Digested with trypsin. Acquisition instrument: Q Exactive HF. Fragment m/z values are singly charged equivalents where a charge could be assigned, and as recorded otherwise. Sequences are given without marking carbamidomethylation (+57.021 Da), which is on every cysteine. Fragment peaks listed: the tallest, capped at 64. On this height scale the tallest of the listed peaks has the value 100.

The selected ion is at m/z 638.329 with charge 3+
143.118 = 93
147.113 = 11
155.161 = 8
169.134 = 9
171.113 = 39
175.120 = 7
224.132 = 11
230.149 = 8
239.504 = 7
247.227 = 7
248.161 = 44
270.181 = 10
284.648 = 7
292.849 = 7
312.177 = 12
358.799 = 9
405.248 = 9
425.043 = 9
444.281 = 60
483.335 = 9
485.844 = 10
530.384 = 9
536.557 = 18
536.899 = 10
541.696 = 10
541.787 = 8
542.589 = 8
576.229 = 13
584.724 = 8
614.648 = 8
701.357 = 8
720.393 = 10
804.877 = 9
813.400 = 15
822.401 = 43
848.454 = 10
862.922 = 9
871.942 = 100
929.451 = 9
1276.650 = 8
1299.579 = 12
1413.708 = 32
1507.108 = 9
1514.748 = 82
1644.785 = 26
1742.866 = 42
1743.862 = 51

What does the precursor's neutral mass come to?
The neutral mass is 1911.965 Da, from (m/z − 1.00728) × 3.

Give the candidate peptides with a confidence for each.
AVVETHGQDKQEFPVTK
Chance of being right: 99%
Not ruled out: nothing close

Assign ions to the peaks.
{"871.942": "y15^2+", "143.118": "a2", "1514.748": "y13", "444.281": "y4", "1743.862": "y15 iso1", "248.161": "y2", "822.401": "b8", "1742.866": "y15", "171.113": "b2", "1413.708": "y12", "813.400": "y14-18^2+", "147.113": "y1", "848.454": "y7", "720.393": "y6", "270.181": "b3", "862.922": "y15-18^2+", "1276.650": "y11", "614.648": "y16^3+", "230.149": "y2-18"}